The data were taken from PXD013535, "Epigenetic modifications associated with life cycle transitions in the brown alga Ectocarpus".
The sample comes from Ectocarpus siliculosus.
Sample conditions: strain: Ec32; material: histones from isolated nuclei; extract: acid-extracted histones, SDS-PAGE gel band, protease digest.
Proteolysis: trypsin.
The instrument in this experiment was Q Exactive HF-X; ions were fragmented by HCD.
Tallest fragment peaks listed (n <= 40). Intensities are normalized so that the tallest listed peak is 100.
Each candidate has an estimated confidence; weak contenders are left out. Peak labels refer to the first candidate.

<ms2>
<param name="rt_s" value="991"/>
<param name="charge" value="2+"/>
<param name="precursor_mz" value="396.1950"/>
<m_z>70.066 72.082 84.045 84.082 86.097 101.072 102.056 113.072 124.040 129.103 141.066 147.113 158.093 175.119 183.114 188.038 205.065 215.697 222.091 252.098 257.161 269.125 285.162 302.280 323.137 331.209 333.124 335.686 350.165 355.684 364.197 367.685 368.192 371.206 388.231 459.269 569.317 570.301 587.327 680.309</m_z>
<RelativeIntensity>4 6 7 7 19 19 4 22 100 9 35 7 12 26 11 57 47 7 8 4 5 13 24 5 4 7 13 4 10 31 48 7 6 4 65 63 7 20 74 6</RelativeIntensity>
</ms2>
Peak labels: 175.119 (y1) | 331.209 (y3) | 388.231 (y4) | 459.269 (y5) | 587.327 (y6) | 367.685 (y7²⁺) | 205.065 (b2) | 333.124 (b3) | 158.093 (y1-NH3) | 257.161 (y2-NH3) | 371.206 (y4-NH3) | 570.301 (y6-NH3) | 335.686 (y7-CH4SO²⁺) | 141.066 (b2-CH4SO) | 269.125 (b3-CH4SO) | 364.197 (precursor-CH4SO²⁺) | 72.082 (immonium V) | 84.045 (immonium Q-NH3) | 101.072 (immonium Q)
Peptide: GM[Oxidation]QAGGVR (0.99)
Modifications: oxidation on M2
Precursor mass error: -0.2 ppm
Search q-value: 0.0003
Protein: peptidylprolyl isomerase (Esi_0176_0065, D8LGT5)
Residues: 208-215
Neutral mass: 790.375 Da